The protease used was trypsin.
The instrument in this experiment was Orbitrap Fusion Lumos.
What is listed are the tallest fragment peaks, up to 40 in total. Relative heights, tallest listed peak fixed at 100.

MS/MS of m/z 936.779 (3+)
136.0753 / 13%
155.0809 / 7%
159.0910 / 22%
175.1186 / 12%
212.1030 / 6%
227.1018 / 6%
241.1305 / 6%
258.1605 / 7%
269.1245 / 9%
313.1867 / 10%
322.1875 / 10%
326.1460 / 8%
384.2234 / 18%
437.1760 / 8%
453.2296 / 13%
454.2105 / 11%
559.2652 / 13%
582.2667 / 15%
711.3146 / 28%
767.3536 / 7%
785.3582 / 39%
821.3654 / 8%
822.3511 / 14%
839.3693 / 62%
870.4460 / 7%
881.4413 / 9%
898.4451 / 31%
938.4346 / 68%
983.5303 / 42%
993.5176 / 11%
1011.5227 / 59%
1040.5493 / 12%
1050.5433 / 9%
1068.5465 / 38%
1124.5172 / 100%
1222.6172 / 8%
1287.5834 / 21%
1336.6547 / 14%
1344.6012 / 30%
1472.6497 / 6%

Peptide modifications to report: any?
Yes. To be listed: carbamidomethylation on C3.

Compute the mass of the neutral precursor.
Mass (neutral) 2807.315 Da, computed as (m/z − 1.00728) × 3.

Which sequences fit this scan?
ELC(cam)RPEILGPGNQGYWVQEEMFR
How sure: high
Lower-ranked matches: -

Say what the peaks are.
136.08 = Y immonium, 155.08 = int. GP, 159.09 = W immonium, 175.12 = y1, 212.10 = int. GPG, 227.10 = int. PE, 269.12 = int. PGN, 322.19 = y2, 326.15 = int. GPGN, 453.23 = y3, 559.27 = b4, 582.27 = y4, 711.31 = y5, 767.35 = b6-H2O, 785.36 = b6, 821.37 = y6-H2O, 822.35 = y13++, 839.37 = y6, 870.45 = a7, 898.45 = b7, 938.43 = y7, 983.53 = a8, 993.52 = b8-H2O, 1011.52 = b8, 1040.55 = a9, 1050.54 = b9-H2O, 1068.55 = b9, 1124.52 = y8, 1222.62 = b11, 1287.58 = y9, 1336.65 = b12, 1344.60 = y10, 1472.65 = y11

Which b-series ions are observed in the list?
b4, b6, b7, b8, b9, b11 and b12.